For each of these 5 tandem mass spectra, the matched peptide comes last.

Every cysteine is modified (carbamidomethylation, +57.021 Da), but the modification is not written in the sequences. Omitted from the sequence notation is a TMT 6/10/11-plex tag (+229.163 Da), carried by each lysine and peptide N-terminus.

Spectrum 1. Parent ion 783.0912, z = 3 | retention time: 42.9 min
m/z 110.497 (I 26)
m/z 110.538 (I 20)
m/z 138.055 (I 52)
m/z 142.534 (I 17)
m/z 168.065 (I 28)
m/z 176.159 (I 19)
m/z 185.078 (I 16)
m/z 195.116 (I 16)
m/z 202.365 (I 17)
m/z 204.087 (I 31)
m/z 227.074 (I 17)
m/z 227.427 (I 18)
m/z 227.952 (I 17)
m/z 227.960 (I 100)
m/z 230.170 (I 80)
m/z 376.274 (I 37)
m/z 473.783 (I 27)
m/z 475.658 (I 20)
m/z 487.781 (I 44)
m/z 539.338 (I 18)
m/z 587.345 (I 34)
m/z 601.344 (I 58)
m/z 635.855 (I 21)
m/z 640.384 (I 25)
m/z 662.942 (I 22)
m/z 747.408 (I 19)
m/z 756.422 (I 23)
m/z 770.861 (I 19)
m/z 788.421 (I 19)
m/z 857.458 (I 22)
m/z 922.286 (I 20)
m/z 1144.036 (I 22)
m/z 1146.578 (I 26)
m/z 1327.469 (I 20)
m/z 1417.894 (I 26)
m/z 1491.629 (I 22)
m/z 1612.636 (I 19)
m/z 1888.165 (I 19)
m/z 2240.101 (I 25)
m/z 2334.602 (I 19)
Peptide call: KEEEVQSSSSSATYK
Conf.: very likely
Ions assigned:
m/z 110.497 (I 26) (unassigned)
m/z 110.538 (I 20) (unassigned)
m/z 138.055 (I 52) (unassigned)
m/z 142.534 (I 17) (unassigned)
m/z 168.065 (I 28) (unassigned)
m/z 176.159 (I 19) (unassigned)
m/z 185.078 (I 16) (unassigned)
m/z 195.116 (I 16) (unassigned)
m/z 202.365 (I 17) (unassigned)
m/z 204.087 (I 31) (unassigned)
m/z 227.074 (I 17) (unassigned)
m/z 227.427 (I 18) (unassigned)
m/z 227.952 (I 17) (unassigned)
m/z 227.960 (I 100) (unassigned)
m/z 230.170 (I 80) (whole tag)
m/z 376.274 (I 37) (y1)
m/z 473.783 (I 27) (unassigned)
m/z 475.658 (I 20) (unassigned)
m/z 487.781 (I 44) (b4++)
m/z 539.338 (I 18) (y2)
m/z 587.345 (I 34) (unassigned)
m/z 601.344 (I 58) (b6++)
m/z 635.855 (I 21) (b7-H2O++)
m/z 640.384 (I 25) (y3)
m/z 662.942 (I 22) (unassigned)
m/z 747.408 (I 19) (unassigned)
m/z 756.422 (I 23) (unassigned)
m/z 770.861 (I 19) (unassigned)
m/z 788.421 (I 19) (unassigned)
m/z 857.458 (I 22) (unassigned)
m/z 922.286 (I 20) (unassigned)
m/z 1144.036 (I 22) (unassigned)
m/z 1146.578 (I 26) (y9)
m/z 1327.469 (I 20) (unassigned)
m/z 1417.894 (I 26) (unassigned)
m/z 1491.629 (I 22) (unassigned)
m/z 1612.636 (I 19) (unassigned)
m/z 1888.165 (I 19) (unassigned)
m/z 2240.101 (I 25) (unassigned)
m/z 2334.602 (I 19) (unassigned)

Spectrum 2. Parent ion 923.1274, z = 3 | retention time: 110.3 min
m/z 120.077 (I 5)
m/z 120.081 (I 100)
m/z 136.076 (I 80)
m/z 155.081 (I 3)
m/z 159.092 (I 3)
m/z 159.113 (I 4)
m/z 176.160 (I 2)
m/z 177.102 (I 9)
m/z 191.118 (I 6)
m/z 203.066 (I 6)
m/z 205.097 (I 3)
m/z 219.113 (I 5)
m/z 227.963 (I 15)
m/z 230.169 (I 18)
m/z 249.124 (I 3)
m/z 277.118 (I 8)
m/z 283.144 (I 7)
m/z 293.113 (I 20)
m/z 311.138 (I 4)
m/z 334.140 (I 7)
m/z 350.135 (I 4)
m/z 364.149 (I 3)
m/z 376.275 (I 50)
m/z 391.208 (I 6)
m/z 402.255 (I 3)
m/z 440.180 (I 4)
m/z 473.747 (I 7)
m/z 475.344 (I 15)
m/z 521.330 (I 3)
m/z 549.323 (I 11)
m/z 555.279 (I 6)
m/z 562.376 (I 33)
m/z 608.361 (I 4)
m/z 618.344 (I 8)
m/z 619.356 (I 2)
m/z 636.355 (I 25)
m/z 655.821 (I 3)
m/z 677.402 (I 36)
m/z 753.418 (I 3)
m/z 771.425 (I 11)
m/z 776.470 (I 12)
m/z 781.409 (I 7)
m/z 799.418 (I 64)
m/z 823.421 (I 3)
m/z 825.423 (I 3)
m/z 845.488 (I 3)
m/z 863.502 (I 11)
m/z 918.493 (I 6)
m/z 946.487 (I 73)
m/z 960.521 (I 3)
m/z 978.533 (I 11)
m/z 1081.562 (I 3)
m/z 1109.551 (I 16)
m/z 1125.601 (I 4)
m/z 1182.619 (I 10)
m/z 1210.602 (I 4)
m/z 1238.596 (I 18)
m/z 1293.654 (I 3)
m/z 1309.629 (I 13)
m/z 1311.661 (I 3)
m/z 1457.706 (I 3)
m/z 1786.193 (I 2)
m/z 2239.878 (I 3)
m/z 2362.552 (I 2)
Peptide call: TAFSYFYEAFEGFDSVDSVK
Conf.: near certain
Ions assigned:
m/z 120.077 (I 5) (unassigned)
m/z 120.081 (I 100) (imm. F)
m/z 136.076 (I 80) (imm. Y)
m/z 155.081 (I 3) (unassigned)
m/z 159.092 (I 3) (unassigned)
m/z 159.113 (I 4) (unassigned)
m/z 176.160 (I 2) (unassigned)
m/z 177.102 (I 9) (int. GF-CO)
m/z 191.118 (I 6) (int. AF-CO)
m/z 203.066 (I 6) (int. DS)
m/z 205.097 (I 3) (int. GF)
m/z 219.113 (I 5) (int. AF)
m/z 227.963 (I 15) (unassigned)
m/z 230.169 (I 18) (whole tag)
m/z 249.124 (I 3) (int. FE-CO)
m/z 277.118 (I 8) (int. FE)
m/z 283.144 (I 7) (int. YF-CO)
m/z 293.113 (I 20) (int. YE)
m/z 311.138 (I 4) (int. YF)
m/z 334.140 (I 7) (int. FEG)
m/z 350.135 (I 4) (int. FDS)
m/z 364.149 (I 3) (int. YEA)
m/z 376.275 (I 50) (y1)
m/z 391.208 (I 6) (unassigned)
m/z 402.255 (I 3) (b2)
m/z 440.180 (I 4) (int. FYE)
m/z 473.747 (I 7) (unassigned)
m/z 475.344 (I 15) (y2)
m/z 521.330 (I 3) (a3)
m/z 549.323 (I 11) (b3)
m/z 555.279 (I 6) (unassigned)
m/z 562.376 (I 33) (y3)
m/z 608.361 (I 4) (a4)
m/z 618.344 (I 8) (b4-H2O)
m/z 619.356 (I 2) (unassigned)
m/z 636.355 (I 25) (b4)
m/z 655.821 (I 3) (unassigned)
m/z 677.402 (I 36) (y4)
m/z 753.418 (I 3) (unassigned)
m/z 771.425 (I 11) (a5)
m/z 776.470 (I 12) (y5)
m/z 781.409 (I 7) (b5-H2O)
m/z 799.418 (I 64) (b5)
m/z 823.421 (I 3) (unassigned)
m/z 825.423 (I 3) (unassigned)
m/z 845.488 (I 3) (y6-H2O)
m/z 863.502 (I 11) (y6)
m/z 918.493 (I 6) (a6)
m/z 946.487 (I 73) (b6)
m/z 960.521 (I 3) (y7-H2O)
m/z 978.533 (I 11) (y7)
m/z 1081.562 (I 3) (unassigned)
m/z 1109.551 (I 16) (b7)
m/z 1125.601 (I 4) (y8)
m/z 1182.619 (I 10) (y9)
m/z 1210.602 (I 4) (a8)
m/z 1238.596 (I 18) (b8)
m/z 1293.654 (I 3) (y10-H2O)
m/z 1309.629 (I 13) (b9)
m/z 1311.661 (I 3) (y10)
m/z 1457.706 (I 3) (unassigned)
m/z 1786.193 (I 2) (unassigned)
m/z 2239.878 (I 3) (unassigned)
m/z 2362.552 (I 2) (unassigned)

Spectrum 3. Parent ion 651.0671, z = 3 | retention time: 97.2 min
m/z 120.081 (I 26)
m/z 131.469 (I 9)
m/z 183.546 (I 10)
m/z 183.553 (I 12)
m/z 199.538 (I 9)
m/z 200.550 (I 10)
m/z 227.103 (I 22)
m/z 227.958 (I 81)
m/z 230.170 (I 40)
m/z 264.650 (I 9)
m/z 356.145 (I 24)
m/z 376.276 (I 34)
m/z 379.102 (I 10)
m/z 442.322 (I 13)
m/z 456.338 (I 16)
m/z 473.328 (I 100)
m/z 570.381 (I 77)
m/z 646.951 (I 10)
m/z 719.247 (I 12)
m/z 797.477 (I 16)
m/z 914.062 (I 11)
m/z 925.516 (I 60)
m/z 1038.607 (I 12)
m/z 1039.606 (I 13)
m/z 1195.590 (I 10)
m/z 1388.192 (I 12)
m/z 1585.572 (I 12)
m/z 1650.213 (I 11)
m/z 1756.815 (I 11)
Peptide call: LINPEELVLLDPK
Conf.: near certain
Ions assigned:
m/z 120.081 (I 26) (unassigned)
m/z 131.469 (I 9) (unassigned)
m/z 183.546 (I 10) (unassigned)
m/z 183.553 (I 12) (unassigned)
m/z 199.538 (I 9) (unassigned)
m/z 200.550 (I 10) (unassigned)
m/z 227.103 (I 22) (int. PE)
m/z 227.958 (I 81) (unassigned)
m/z 230.170 (I 40) (whole tag)
m/z 264.650 (I 9) (unassigned)
m/z 356.145 (I 24) (int. PEE)
m/z 376.276 (I 34) (y1)
m/z 379.102 (I 10) (unassigned)
m/z 442.322 (I 13) (unassigned)
m/z 456.338 (I 16) (b2)
m/z 473.328 (I 100) (y2)
m/z 570.381 (I 77) (b3)
m/z 646.951 (I 10) (unassigned)
m/z 719.247 (I 12) (unassigned)
m/z 797.477 (I 16) (unassigned)
m/z 914.062 (I 11) (unassigned)
m/z 925.516 (I 60) (b6)
m/z 1038.607 (I 12) (b7)
m/z 1039.606 (I 13) (b7 isotope)
m/z 1195.590 (I 10) (unassigned)
m/z 1388.192 (I 12) (unassigned)
m/z 1585.572 (I 12) (unassigned)
m/z 1650.213 (I 11) (unassigned)
m/z 1756.815 (I 11) (unassigned)

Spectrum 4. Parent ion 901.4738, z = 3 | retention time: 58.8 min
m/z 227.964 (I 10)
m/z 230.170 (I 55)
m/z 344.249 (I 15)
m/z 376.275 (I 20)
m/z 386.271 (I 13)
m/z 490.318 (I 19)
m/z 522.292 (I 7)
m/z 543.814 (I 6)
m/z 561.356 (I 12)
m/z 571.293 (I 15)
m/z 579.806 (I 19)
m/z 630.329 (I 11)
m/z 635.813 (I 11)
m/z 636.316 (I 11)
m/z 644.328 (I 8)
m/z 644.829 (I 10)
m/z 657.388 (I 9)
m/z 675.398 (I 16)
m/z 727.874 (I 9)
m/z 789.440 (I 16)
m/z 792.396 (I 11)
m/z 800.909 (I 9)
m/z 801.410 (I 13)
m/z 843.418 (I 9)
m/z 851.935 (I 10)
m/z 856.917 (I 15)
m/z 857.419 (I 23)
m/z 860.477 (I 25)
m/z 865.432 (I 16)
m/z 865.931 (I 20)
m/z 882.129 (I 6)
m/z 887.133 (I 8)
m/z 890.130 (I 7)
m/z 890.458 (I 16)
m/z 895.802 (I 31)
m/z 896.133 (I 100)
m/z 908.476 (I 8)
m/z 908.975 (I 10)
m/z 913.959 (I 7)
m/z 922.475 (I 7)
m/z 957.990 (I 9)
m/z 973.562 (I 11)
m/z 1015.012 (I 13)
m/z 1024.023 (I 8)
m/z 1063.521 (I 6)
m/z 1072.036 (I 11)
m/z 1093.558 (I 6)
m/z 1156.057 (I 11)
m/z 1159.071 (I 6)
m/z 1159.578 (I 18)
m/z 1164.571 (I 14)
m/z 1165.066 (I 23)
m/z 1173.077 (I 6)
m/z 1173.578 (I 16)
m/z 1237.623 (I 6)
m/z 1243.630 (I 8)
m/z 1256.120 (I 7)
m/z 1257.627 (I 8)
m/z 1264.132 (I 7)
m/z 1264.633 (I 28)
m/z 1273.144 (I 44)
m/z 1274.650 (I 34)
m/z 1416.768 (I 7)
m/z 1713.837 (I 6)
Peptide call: RAAETERDELAEEIANNANK
Conf.: near certain
Ions assigned:
m/z 227.964 (I 10) (unassigned)
m/z 230.170 (I 55) (whole tag)
m/z 344.249 (I 15) (unassigned)
m/z 376.275 (I 20) (y1)
m/z 386.271 (I 13) (b1)
m/z 490.318 (I 19) (y2)
m/z 522.292 (I 7) (b7++)
m/z 543.814 (I 6) (unassigned)
m/z 561.356 (I 12) (y3)
m/z 571.293 (I 15) (b8-NH3++)
m/z 579.806 (I 19) (b8++)
m/z 630.329 (I 11) (unassigned)
m/z 635.813 (I 11) (b9-NH3++)
m/z 636.316 (I 11) (b9-NH3++ isotope)
m/z 644.328 (I 8) (b9++)
m/z 644.829 (I 10) (b9++ isotope)
m/z 657.388 (I 9) (b4)
m/z 675.398 (I 16) (y4)
m/z 727.874 (I 9) (b11-NH3++)
m/z 789.440 (I 16) (y5)
m/z 792.396 (I 11) (b12-NH3++)
m/z 800.909 (I 9) (b12++)
m/z 801.410 (I 13) (b12++ isotope)
m/z 843.418 (I 9) (unassigned)
m/z 851.935 (I 10) (unassigned)
m/z 856.917 (I 15) (b13-NH3++)
m/z 857.419 (I 23) (b13-NH3++ isotope)
m/z 860.477 (I 25) (y6)
m/z 865.432 (I 16) (b13++)
m/z 865.931 (I 20) (b13++ isotope)
m/z 882.129 (I 6) (unassigned)
m/z 887.133 (I 8) (unassigned)
m/z 890.130 (I 7) (unassigned)
m/z 890.458 (I 16) (unassigned)
m/z 895.802 (I 31) (precursor-NH3+++)
m/z 896.133 (I 100) (unassigned)
m/z 908.476 (I 8) (y14++)
m/z 908.975 (I 10) (y14++ isotope)
m/z 913.959 (I 7) (unassigned)
m/z 922.475 (I 7) (unassigned)
m/z 957.990 (I 9) (unassigned)
m/z 973.562 (I 11) (y7)
m/z 1015.012 (I 13) (y16-NH3++)
m/z 1024.023 (I 8) (unassigned)
m/z 1063.521 (I 6) (unassigned)
m/z 1072.036 (I 11) (unassigned)
m/z 1093.558 (I 6) (unassigned)
m/z 1156.057 (I 11) (unassigned)
m/z 1159.071 (I 6) (y19++)
m/z 1159.578 (I 18) (unassigned)
m/z 1164.571 (I 14) (unassigned)
m/z 1165.066 (I 23) (unassigned)
m/z 1173.077 (I 6) (unassigned)
m/z 1173.578 (I 16) (unassigned)
m/z 1237.623 (I 6) (unassigned)
m/z 1243.630 (I 8) (unassigned)
m/z 1256.120 (I 7) (unassigned)
m/z 1257.627 (I 8) (unassigned)
m/z 1264.132 (I 7) (unassigned)
m/z 1264.633 (I 28) (unassigned)
m/z 1273.144 (I 44) (unassigned)
m/z 1274.650 (I 34) (unassigned)
m/z 1416.768 (I 7) (unassigned)
m/z 1713.837 (I 6) (unassigned)

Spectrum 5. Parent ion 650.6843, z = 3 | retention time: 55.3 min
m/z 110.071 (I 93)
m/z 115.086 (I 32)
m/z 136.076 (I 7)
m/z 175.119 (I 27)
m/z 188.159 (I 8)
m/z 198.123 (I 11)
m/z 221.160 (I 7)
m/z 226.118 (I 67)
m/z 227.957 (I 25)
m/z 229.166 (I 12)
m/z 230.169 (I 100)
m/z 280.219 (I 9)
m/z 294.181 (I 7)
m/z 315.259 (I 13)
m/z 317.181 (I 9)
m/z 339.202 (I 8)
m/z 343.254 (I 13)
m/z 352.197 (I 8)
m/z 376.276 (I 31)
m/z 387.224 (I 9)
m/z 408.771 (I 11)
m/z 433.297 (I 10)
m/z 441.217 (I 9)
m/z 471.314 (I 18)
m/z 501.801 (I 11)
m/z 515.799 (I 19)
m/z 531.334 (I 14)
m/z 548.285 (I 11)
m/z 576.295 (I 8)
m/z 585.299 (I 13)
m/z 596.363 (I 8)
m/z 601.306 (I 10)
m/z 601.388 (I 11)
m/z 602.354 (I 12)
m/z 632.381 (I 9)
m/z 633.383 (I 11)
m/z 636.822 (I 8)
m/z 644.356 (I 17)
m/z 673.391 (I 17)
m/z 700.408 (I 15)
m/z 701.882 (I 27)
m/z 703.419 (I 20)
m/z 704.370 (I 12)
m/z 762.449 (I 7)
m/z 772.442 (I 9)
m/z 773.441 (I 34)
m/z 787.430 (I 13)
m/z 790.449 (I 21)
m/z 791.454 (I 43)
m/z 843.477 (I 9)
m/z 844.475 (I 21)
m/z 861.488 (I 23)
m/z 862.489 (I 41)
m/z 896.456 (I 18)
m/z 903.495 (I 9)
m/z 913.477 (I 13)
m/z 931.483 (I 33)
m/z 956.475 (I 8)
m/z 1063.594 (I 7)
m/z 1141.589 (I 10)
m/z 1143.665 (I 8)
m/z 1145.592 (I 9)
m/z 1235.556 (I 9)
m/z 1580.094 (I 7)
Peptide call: KQEGETVGDMLER
Conf.: very likely
Ions assigned:
m/z 110.071 (I 93) (unassigned)
m/z 115.086 (I 32) (unassigned)
m/z 136.076 (I 7) (unassigned)
m/z 175.119 (I 27) (y1)
m/z 188.159 (I 8) (unassigned)
m/z 198.123 (I 11) (unassigned)
m/z 221.160 (I 7) (unassigned)
m/z 226.118 (I 67) (unassigned)
m/z 227.957 (I 25) (unassigned)
m/z 229.166 (I 12) (unassigned)
m/z 230.169 (I 100) (whole tag)
m/z 280.219 (I 9) (unassigned)
m/z 294.181 (I 7) (unassigned)
m/z 315.259 (I 13) (unassigned)
m/z 317.181 (I 9) (unassigned)
m/z 339.202 (I 8) (unassigned)
m/z 343.254 (I 13) (unassigned)
m/z 352.197 (I 8) (unassigned)
m/z 376.276 (I 31) (unassigned)
m/z 387.224 (I 9) (unassigned)
m/z 408.771 (I 11) (unassigned)
m/z 433.297 (I 10) (unassigned)
m/z 441.217 (I 9) (unassigned)
m/z 471.314 (I 18) (unassigned)
m/z 501.801 (I 11) (unassigned)
m/z 515.799 (I 19) (b5++)
m/z 531.334 (I 14) (unassigned)
m/z 548.285 (I 11) (y4)
m/z 576.295 (I 8) (unassigned)
m/z 585.299 (I 13) (unassigned)
m/z 596.363 (I 8) (unassigned)
m/z 601.306 (I 10) (unassigned)
m/z 601.388 (I 11) (unassigned)
m/z 602.354 (I 12) (unassigned)
m/z 632.381 (I 9) (unassigned)
m/z 633.383 (I 11) (unassigned)
m/z 636.822 (I 8) (unassigned)
m/z 644.356 (I 17) (unassigned)
m/z 673.391 (I 17) (unassigned)
m/z 700.408 (I 15) (unassigned)
m/z 701.882 (I 27) (b9++)
m/z 703.419 (I 20) (unassigned)
m/z 704.370 (I 12) (unassigned)
m/z 762.449 (I 7) (unassigned)
m/z 772.442 (I 9) (unassigned)
m/z 773.441 (I 34) (unassigned)
m/z 787.430 (I 13) (unassigned)
m/z 790.449 (I 21) (unassigned)
m/z 791.454 (I 43) (unassigned)
m/z 843.477 (I 9) (unassigned)
m/z 844.475 (I 21) (unassigned)
m/z 861.488 (I 23) (unassigned)
m/z 862.489 (I 41) (unassigned)
m/z 896.456 (I 18) (unassigned)
m/z 903.495 (I 9) (unassigned)
m/z 913.477 (I 13) (unassigned)
m/z 931.483 (I 33) (unassigned)
m/z 956.475 (I 8) (unassigned)
m/z 1063.594 (I 7) (unassigned)
m/z 1141.589 (I 10) (unassigned)
m/z 1143.665 (I 8) (unassigned)
m/z 1145.592 (I 9) (unassigned)
m/z 1235.556 (I 9) (y11)
m/z 1580.094 (I 7) (unassigned)

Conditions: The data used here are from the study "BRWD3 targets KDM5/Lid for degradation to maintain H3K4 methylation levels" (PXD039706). The sample was obtained from Drosophila melanogaster. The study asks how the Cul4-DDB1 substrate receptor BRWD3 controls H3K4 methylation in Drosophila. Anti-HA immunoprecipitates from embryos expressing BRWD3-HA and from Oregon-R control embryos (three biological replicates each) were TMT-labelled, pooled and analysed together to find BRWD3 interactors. Sample conditions: material: embryos; time: 18-24 h after egg laying; extract: anti-HA immunoprecipitation; mixed conditions: BRWD3-HA IP and Oregon-R control IP, 3 replicates each. Proteolysis: trypsin. Precursors were fragmented using HCD; instrument: Orbitrap Fusion.